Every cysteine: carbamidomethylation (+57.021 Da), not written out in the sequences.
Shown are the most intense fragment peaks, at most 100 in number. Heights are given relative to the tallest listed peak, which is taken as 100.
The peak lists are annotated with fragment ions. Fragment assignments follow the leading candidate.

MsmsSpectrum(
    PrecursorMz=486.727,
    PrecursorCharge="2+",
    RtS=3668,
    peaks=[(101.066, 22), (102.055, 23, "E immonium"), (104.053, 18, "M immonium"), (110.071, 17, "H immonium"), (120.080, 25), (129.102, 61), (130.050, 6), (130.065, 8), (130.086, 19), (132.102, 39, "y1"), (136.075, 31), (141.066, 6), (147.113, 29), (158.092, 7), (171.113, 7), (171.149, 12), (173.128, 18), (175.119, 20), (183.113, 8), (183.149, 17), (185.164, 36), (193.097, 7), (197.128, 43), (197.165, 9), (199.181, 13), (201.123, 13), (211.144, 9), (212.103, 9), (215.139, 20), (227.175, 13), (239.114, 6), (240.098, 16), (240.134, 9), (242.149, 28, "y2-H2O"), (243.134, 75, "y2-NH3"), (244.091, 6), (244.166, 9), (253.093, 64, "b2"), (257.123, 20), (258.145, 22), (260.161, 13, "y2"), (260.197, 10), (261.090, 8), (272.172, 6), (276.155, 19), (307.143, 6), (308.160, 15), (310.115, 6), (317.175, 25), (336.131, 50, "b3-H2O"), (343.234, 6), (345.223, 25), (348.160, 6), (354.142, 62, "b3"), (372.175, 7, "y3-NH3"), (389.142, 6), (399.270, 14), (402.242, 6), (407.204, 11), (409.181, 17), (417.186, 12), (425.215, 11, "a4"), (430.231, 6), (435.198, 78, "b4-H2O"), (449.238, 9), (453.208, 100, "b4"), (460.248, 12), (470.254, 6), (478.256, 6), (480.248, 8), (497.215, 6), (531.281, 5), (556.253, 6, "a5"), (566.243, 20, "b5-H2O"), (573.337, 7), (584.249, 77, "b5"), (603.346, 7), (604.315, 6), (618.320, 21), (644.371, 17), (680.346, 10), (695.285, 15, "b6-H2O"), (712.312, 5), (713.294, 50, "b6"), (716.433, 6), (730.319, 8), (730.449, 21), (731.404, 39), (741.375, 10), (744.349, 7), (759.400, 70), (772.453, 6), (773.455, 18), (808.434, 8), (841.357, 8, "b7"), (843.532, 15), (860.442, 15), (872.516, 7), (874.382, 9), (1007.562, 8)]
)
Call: DHTVMEQL
Confidence: 0.99
Modifications: none | Formula: C40H65N11O15S | Theoretical neutral mass: 971.4382 Da | Explained intensity: 40% | Bonds covered: 6 of 7 | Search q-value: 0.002 | From protein: Uncharacterized protein (g.16097, A0A1B6G5A7) | Neutral mass: 971.439 Da | Termini: one end was not made by the enzyme

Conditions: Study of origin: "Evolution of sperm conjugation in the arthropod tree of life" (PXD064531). Recorded for this sample: organism: Cuerna striata; material: spermatostyles (pooled from several males); extract: SDS-PAGE gel slice, in-gel tryptic digest; fraction: gel slice 4. Peptides were produced with trypsin as the protease. The experiment used Orbitrap Fusion Lumos as its mass spectrometer.